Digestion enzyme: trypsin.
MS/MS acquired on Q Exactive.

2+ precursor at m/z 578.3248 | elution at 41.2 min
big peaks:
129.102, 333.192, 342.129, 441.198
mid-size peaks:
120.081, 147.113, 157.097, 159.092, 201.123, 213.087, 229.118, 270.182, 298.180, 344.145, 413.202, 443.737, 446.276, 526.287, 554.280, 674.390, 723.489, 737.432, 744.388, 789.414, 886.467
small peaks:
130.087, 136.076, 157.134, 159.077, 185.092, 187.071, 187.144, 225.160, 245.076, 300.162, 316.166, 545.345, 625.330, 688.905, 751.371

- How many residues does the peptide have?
  Residue count: 10.

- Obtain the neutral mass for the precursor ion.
  1154.635 Da = 2 × (m/z − 1.00728).

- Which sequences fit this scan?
  GVLPDEVIWK
Assignment confidence: confident

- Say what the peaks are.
  147.113 y1
333.192 y2
446.276 y3
545.345 y4
674.390 y5
789.414 y6
886.467 y7
443.737 y7++
157.097 b2
270.182 b3
130.087 y1-NH3
316.166 y2-NH3
129.102 a2
185.092 PD-CO internal
201.123 EV-CO internal
213.087 PD internal
229.118 EV internal
245.076 DE internal
342.129 PDE internal
344.145 DEV internal
441.198 PDEV internal
554.280 PDEVI internal
159.092 immonium W

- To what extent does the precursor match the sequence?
  The m/z should be 578.3241 in theory, so the error is +1.3 ppm.

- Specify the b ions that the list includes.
  b2 and b3.

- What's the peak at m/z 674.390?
  The annotation at m/z 674.390 is y5, which stands for the last 5 residues (EVIWK), charge 1+.

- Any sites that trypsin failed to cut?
  Zero missed sites.